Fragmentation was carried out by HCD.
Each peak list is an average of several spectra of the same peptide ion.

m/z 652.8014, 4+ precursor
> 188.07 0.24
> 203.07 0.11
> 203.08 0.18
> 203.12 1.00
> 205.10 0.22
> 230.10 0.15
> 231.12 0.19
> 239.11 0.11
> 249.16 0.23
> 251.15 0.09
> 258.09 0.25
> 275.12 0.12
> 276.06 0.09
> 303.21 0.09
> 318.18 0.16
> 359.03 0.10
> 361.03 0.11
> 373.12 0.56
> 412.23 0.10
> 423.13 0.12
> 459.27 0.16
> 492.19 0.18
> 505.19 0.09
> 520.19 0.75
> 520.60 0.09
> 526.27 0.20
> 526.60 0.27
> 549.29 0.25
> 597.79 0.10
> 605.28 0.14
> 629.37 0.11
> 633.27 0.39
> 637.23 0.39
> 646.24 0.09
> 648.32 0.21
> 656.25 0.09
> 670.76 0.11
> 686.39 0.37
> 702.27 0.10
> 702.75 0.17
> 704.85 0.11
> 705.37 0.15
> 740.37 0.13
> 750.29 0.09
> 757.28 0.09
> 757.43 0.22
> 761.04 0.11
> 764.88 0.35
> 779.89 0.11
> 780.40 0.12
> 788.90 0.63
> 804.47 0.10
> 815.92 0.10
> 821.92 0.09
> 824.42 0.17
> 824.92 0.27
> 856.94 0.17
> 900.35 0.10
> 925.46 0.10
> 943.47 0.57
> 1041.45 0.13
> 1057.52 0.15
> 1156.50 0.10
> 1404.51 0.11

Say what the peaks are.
[(203.12, "a2"), (231.12, "b2"), (373.12, "internal-PC[Carbamidomethyl]D"), (412.23, "y3"), (423.13, "internal-C[Carbamidomethyl]DF"), (492.19, "internal-NPLS[Phospho]"), (520.19, "internal-PC[Carbamidomethyl]DF"), (549.29, "y4"), (597.79, "y10-H3PO4^2"), (633.27, "internal-PC[Carbamidomethyl]DFI"), (704.85, "y12-H3PO4^2"), (705.37, "y12-H3PO4^2 13C"), (740.37, "y13-H3PO4^2"), (750.29, "b6"), (788.90, "y14-H3PO4^2"), (824.42, "y15-H3PO4^2"), (824.92, "y15-H3PO4^2 13C"), (943.47, "y8-H3PO4"), (1041.45, "y8"), (1057.52, "y9-H3PO4")]

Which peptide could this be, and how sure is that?
1) MVPC[Carbamidomethyl]DFIAPAITHNPLS[Phospho]DHHQK - 0.99

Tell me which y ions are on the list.
y3, y4 and y8.

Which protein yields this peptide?
Glucose-6-phosphate isomerase (pgi, P0A6T1), residues 398 to 419.

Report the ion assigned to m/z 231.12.
Ion b2 is the peak at m/z 231.12: the first 2 residues (MV), charge 1+.

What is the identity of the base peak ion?
Identity of m/z 203.12: a2 - the first 2 residues (MV), charge 1+, minus CO.